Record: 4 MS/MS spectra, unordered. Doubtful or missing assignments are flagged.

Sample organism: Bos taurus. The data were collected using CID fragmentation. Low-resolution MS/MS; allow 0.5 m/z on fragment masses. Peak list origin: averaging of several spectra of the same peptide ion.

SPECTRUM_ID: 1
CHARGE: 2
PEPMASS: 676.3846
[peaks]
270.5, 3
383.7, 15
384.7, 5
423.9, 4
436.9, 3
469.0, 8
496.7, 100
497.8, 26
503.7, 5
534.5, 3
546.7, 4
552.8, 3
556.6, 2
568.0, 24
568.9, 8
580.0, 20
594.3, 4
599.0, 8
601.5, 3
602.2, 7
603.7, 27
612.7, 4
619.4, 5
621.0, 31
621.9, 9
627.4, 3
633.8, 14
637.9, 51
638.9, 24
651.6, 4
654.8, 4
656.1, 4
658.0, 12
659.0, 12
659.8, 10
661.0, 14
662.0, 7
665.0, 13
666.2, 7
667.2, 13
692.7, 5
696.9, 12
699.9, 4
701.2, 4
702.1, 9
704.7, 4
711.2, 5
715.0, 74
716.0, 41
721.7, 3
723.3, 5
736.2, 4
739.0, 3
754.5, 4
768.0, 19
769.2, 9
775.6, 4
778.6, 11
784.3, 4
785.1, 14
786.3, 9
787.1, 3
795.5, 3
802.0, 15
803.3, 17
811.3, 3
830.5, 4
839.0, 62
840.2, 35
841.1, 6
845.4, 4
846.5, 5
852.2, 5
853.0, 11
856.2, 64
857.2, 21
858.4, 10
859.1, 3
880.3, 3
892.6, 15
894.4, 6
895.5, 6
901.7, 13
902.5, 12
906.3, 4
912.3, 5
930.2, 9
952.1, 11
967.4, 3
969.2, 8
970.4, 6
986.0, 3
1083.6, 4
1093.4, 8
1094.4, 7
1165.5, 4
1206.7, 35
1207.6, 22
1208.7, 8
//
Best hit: GLVLIAFSQYLQ
P(correct): 80%
Fragment assignments:
  637.9 y5
  785.1 y6
  856.2 y7
  969.2 y8
  912.3 b9-NH3
  667.2 parent-H2O 2+
  638.9 y5 isotope
  857.2 y7 isotope

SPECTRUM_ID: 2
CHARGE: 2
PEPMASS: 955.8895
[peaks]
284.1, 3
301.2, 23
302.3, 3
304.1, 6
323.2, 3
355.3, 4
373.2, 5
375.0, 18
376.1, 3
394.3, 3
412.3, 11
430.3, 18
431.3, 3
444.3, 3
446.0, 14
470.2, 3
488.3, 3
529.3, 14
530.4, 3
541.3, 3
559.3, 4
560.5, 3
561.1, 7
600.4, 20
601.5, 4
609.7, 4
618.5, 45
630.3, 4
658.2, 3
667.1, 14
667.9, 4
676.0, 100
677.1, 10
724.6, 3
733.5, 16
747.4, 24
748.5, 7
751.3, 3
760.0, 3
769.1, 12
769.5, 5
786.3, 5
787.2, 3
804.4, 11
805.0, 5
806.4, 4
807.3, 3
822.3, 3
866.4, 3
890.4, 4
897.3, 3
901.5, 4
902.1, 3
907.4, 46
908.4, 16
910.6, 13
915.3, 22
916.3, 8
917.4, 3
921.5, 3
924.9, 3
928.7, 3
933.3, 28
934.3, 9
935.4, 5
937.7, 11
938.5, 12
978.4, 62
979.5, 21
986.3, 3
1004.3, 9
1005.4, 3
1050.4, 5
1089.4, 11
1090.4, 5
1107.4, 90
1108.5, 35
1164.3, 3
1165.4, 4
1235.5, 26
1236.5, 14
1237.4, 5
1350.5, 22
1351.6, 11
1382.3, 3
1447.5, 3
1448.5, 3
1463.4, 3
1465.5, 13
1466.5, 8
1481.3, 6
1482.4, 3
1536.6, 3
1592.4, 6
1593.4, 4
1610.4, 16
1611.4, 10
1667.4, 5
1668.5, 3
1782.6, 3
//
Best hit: C[+39.9949]C[+57.0215]AADDKEAC[+57.0215]FAVEGPK
P(correct): 99%
Fragment assignments:
  301.2 y3
  430.3 y4
  529.3 y5
  600.4 y6
  747.4 y7
  907.4 y8
  978.4 y9
  1107.4 y10
  1235.5 y11
  618.5 y11 2+
  1350.5 y12
  1465.5 y13
  733.5 y13 2+
  1536.6 y14
  769.1 y14 2+
  304.1 b2
  375.0 b3
  446.0 b4
  561.1 b5
  676.0 b6
  933.3 b8
  1004.3 b9
  1164.3 b10
  1382.3 b12
  1481.3 b13
  1610.4 b14
  1667.4 b15
  284.1 y3-NH3
  890.4 y8-NH3
  1089.4 y10-H2O
  1447.5 y13-H2O
  658.2 b6-H2O
  786.3 b7-H2O
  915.3 b8-H2O
  986.3 b9-H2O
  1463.4 b13-H2O
  1592.4 b14-H2O
  804.4 y15 2+ or b7
  376.1 b3 isotope
  431.3 y4 isotope
  530.4 y5 isotope
  601.5 y6 isotope
  677.1 b6 isotope
  748.5 y7 isotope
  908.4 y8 isotope
  934.3 b8 isotope
  979.5 y9 isotope
  1005.4 b9 isotope
  1108.5 y10 isotope
  1236.5 y11 isotope
  1351.6 y12 isotope
  1466.5 y13 isotope
  1482.4 b13 isotope
  1611.4 b14 isotope
  1668.5 b15 isotope

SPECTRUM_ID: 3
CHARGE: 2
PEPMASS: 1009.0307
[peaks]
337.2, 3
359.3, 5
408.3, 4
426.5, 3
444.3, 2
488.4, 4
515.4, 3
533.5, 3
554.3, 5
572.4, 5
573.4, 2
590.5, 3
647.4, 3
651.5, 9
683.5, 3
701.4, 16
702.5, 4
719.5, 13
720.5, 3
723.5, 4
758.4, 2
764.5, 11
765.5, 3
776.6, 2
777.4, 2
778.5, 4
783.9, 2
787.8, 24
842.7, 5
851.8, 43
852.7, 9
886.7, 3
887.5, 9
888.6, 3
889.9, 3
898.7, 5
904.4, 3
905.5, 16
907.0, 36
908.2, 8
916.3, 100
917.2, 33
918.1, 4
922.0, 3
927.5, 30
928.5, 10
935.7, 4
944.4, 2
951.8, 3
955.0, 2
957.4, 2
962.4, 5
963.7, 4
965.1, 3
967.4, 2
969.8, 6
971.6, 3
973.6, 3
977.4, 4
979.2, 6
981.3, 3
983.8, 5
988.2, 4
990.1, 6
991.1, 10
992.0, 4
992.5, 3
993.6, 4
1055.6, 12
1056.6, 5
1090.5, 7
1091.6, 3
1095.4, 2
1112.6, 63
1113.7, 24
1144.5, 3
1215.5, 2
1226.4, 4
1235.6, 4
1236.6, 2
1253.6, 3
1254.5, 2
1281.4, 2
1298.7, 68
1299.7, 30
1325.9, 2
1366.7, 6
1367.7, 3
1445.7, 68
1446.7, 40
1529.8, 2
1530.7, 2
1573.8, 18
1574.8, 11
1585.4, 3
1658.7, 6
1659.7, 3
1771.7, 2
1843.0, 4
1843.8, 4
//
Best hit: ADEKKFWGKYLYEIAR
P(correct): 99%
Fragment assignments:
  359.3 y3
  488.4 y4
  651.5 y5
  764.5 y6
  927.5 y7
  1055.6 y8
  1112.6 y9
  1298.7 y10
  1445.7 y11
  723.5 y11 2+
  1573.8 y12
  787.8 y12 2+
  851.8 y13 2+
  916.3 y14 2+
  973.6 y15 2+
  444.3 b4
  572.4 b5
  719.5 b6
  905.5 b7
  962.4 b8
  1090.5 b9
  1253.6 b10
  1366.7 b11
  1529.8 b12
  1843.0 b15
  907.0 y14-H2O 2+
  554.3 b5-H2O
  701.4 b6-H2O
  887.5 b7-H2O
  944.4 b8-H2O
  1235.6 b10-H2O
  573.4 b5 isotope
  720.5 b6 isotope
  765.5 y6 isotope
  888.6 b7-H2O isotope
  928.5 y7 isotope
  1056.6 y8 isotope
  1091.6 b9 isotope
  1113.7 y9 isotope
  1254.5 b10 isotope
  1299.7 y10 isotope
  1367.7 b11 isotope
  1446.7 y11 isotope
  1530.7 b12 isotope
  1574.8 y12 isotope
  1843.8 b15 isotope

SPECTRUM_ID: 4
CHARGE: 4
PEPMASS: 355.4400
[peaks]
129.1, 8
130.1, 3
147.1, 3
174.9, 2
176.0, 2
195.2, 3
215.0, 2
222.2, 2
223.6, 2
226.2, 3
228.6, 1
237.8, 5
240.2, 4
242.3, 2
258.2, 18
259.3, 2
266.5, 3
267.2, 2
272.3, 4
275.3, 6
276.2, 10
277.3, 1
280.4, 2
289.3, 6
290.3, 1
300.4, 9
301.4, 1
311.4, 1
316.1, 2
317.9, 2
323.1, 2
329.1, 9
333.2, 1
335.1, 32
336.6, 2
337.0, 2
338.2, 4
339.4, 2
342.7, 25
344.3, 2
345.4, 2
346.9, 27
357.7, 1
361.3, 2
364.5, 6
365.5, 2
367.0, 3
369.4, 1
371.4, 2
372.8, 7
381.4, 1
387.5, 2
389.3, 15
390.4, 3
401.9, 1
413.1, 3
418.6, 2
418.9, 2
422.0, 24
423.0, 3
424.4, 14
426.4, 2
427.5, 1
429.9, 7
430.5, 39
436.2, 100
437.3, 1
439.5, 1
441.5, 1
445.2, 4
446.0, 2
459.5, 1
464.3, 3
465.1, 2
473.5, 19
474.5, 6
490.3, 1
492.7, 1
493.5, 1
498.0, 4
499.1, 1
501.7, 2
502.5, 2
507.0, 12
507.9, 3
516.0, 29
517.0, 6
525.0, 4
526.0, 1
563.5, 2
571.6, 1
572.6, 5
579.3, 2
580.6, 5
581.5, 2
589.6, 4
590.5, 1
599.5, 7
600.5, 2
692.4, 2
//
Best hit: LKECCDKPLLEK
P(correct): 99%
Fragment assignments:
  147.1 y1
  276.2 y2
  389.3 y3
  599.5 y5
  300.4 y5 2+
  422.0 y7 2+
  473.5 y8 2+
  436.2 y11 3+
  346.9 b6 2+
  258.2 y2-H2O
  507.0 b9-H2O 2+
  516.0 b9 2+ or y9-H2O 2+
  390.4 y3 isotope
  600.5 y5 isotope